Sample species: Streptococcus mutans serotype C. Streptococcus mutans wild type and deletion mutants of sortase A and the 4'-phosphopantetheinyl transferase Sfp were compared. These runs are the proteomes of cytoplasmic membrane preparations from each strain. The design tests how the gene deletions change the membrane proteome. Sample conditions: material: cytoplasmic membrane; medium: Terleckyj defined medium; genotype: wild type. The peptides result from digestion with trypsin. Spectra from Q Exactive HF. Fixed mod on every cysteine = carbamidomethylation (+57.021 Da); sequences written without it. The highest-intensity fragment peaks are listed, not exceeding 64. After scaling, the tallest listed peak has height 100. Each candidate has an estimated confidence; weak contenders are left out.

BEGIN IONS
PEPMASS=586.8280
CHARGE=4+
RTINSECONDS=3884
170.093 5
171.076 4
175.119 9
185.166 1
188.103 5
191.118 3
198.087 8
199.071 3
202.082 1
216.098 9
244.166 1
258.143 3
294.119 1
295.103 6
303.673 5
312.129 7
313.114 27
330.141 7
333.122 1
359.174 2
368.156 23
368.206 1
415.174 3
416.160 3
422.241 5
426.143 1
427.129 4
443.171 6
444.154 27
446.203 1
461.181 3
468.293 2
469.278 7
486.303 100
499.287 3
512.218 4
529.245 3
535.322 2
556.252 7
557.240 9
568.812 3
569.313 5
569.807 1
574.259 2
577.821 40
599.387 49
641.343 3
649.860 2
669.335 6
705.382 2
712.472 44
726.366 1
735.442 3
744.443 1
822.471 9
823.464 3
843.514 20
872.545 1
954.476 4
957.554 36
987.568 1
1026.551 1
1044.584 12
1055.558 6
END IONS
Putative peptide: KEQIAGKGQLNNQISSLIFQK
Est. probability: 0.90
Molecular formula: C103H174N30O32; Theoretical neutral mass: 2343.2910 Da; Precursor error: -3.5 ppm; Share of listed intensity explained: 5%; Cleavages seen: 8 of 20; Taxon: Streptococcus mutans; Residues the ladder does not order: K1-E2, Q3-I4, A5-N12, S16-L17, F19-K21
Identified fragments: 258.143 b(2), 422.241 y(3), 499.287 b(4), 535.322 y(4), 641.343 b(12)(2+), 705.382 b(13)(2+), 735.442 y(6), 822.471 y(7), 1026.551 b(19)-18(2+)